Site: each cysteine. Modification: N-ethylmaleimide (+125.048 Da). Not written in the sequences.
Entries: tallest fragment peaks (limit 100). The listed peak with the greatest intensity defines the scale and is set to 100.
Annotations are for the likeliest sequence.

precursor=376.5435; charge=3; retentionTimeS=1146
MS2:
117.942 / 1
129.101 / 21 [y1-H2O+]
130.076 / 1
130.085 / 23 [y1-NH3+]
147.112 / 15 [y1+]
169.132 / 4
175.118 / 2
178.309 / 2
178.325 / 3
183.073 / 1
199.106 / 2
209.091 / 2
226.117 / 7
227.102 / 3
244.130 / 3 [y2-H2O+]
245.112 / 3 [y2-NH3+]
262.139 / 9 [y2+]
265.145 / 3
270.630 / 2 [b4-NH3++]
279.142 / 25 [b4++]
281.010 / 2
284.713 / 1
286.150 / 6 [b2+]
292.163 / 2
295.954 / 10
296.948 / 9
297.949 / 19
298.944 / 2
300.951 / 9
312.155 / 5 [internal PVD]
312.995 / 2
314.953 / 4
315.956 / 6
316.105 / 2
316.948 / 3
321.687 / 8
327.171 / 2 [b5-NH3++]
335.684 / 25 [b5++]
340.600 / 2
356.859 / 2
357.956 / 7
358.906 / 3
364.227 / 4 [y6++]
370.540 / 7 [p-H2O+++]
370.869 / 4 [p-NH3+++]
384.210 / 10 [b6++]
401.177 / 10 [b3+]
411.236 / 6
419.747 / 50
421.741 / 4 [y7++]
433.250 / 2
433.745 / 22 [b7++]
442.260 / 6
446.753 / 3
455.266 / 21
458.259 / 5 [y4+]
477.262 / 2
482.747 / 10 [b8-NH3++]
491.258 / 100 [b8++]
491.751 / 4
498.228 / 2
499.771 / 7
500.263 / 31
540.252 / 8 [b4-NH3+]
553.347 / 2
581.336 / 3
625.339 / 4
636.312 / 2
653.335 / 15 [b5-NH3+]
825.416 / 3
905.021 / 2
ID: REDRLPVDK (very strong)
Molecular formula: C47H82N16O16
Precursor mass error: -0.7 ppm
Matched intensity: 55%
Bonds covered: 7 of 8
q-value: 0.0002

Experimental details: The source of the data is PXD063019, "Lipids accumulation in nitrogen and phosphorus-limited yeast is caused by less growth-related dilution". The study's record names Yarrowia lipolytica and Rhodotorula toruloides. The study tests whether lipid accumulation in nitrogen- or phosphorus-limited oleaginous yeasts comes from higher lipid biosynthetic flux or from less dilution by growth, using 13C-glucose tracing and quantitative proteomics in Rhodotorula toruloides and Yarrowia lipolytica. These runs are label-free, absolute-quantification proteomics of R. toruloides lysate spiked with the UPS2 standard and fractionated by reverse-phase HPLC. Protein digestion was performed with trypsin. Fragmentation by HCD.